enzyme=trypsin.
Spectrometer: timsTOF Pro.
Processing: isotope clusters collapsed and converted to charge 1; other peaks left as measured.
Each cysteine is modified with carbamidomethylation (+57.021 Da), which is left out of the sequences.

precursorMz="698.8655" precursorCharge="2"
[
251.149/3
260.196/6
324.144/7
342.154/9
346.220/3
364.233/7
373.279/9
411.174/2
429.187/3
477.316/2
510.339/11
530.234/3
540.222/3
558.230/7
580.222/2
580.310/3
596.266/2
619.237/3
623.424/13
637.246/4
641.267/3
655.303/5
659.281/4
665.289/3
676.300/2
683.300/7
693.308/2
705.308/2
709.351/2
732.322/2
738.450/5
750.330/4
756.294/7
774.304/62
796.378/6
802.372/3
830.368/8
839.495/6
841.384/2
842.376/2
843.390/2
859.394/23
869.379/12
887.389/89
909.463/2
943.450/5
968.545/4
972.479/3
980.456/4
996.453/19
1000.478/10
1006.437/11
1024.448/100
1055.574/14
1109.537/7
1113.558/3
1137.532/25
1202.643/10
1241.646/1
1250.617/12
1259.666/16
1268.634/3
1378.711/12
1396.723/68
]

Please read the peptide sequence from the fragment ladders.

Precursor m/z = 698.8655, charge = 2+, neutral mass = 1395.716 Da.

Start at 19.018 (water plus a proton) and follow the y series from the C-terminus:
y2 260.196: +241.178 = tentatively K + L/I, order unknown
y3 373.279: +113.083 = L/I
y4 510.339: +137.060 = H
y5 623.424: +113.085 = L/I
y6 738.450: +115.026 = D
y7 839.495: +101.045 = T
y8 968.545: +129.050 = E
y9 1055.574: +87.029 = S
y10 1202.643: +147.069 = F
y11 1259.666: +57.023 = G
Final y -> MH+: 137.06 = H

b ladder, read from the N-terminal end, beginning with a proton (1.007):
b(n) 342.154: +341.147 = an open gap
b(n) 429.187: +87.033 = S
b(n) 558.230: +129.043 = E
b(n) 659.281: +101.051 = T
b(n) 774.304: +115.023 = D
b(n) 887.389: +113.085 = L/I
b(n) 1024.448: +137.059 = H
b(n) 1137.532: +113.084 = L/I
b(n) 1250.617: +113.085 = L/I
Final b -> MH+ less water: 128.10 = K

HGFSETDIHILK is the matched peptide, and its calculated mass is 1395.715 Da. The mass differences alone cannot distinguish L from I.

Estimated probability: 0.99
Peak labels:
m/z 251.149: int IH
m/z 260.196: y2
m/z 324.144: b3-H2O
m/z 342.154: b3
m/z 364.233: int IHI
m/z 373.279: y3
m/z 411.174: b4-H2O
m/z 429.187: b4
m/z 477.316: int IHIL
m/z 510.339: y4
m/z 530.234: a5
m/z 540.222: b5-H2O
m/z 558.230: b5
m/z 623.424: y5
m/z 641.267: b6-H2O
m/z 659.281: b6
m/z 738.450: y6
m/z 756.294: b7-H2O
m/z 774.304: b7
m/z 839.495: y7
m/z 859.394: a8
m/z 869.379: b8-H2O
m/z 887.389: b8
m/z 968.545: y8
m/z 996.453: a9
m/z 1006.437: b9-H2O
m/z 1024.448: b9
m/z 1055.574: y9
m/z 1109.537: a10
m/z 1137.532: b10
m/z 1202.643: y10
m/z 1241.646: y11-H2O
m/z 1250.617: b11
m/z 1259.666: y11
m/z 1396.723: prec